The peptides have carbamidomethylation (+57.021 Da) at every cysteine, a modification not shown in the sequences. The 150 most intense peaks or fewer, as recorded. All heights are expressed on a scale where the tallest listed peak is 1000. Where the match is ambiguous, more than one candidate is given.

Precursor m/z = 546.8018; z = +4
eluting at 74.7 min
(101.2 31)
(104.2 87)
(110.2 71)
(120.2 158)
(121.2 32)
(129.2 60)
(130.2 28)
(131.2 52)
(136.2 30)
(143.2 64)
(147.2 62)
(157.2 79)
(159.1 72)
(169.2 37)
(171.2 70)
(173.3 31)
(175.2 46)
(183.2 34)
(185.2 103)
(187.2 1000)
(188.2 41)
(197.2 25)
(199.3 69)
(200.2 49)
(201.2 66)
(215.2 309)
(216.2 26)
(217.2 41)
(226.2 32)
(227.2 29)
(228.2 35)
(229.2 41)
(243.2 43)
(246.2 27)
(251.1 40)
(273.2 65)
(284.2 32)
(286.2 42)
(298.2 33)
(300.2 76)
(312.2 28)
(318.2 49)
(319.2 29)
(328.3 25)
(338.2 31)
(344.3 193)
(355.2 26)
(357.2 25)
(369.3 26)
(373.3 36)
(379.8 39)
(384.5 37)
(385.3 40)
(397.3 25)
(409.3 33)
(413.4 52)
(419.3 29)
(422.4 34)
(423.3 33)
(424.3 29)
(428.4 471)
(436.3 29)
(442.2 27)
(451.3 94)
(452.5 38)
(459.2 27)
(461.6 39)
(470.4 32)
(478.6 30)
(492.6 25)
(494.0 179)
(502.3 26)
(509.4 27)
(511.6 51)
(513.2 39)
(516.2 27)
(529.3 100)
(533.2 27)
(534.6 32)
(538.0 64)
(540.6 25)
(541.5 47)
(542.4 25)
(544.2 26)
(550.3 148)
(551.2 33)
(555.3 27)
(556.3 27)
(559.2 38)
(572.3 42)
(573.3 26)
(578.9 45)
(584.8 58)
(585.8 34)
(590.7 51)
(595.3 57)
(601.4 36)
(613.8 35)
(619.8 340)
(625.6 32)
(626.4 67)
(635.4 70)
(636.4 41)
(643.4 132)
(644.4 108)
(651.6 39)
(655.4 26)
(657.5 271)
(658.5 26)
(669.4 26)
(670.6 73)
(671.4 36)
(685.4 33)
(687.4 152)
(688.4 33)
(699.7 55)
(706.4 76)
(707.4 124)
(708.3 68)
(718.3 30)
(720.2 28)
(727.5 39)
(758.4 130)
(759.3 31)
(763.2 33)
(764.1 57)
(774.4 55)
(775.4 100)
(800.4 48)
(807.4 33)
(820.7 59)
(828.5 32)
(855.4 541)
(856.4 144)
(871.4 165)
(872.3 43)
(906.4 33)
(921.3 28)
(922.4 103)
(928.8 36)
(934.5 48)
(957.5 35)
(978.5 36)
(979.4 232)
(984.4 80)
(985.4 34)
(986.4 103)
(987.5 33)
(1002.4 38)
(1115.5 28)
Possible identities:
1) TLISENKLDAIMPAHVIYR (secure)
Chemical formula: C98H162N26O28S
Bond coverage: 11 of 18
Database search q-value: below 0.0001
Measured neutral mass: 2183.178 Da
Order not fixed by the main ion series: T1-L2, S4-E5, N6-L8, D9-I11, Y18-R19
Annotation:
104.2,immonium M
187.2,a2
215.2,b2
300.2,a3
338.2,y2
344.3,y5^2
428.4,y7^2
451.3,y3
452.5,y3 iso1
494.0,y8^2
544.2,b5
550.3,y4
551.2,y4 iso1
619.8,y16^3
643.4,y11^2
657.5,y17^3
687.4,y5
688.4,y5 iso1
758.4,y6
759.3,y6 iso1
855.4,y7
856.4,y7 iso1
871.4,a8
986.4,y8
987.5,y8 iso1

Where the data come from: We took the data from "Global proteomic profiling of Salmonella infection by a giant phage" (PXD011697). The material is from Salmonella phage SPN3US. Sample conditions: material: cells; medium: M9CA medium with glucose. Proteolysis: trypsin. Acquisition instrument: Orbitrap Fusion Lumos. Expect fragment mass errors of up to 0.5 m/z.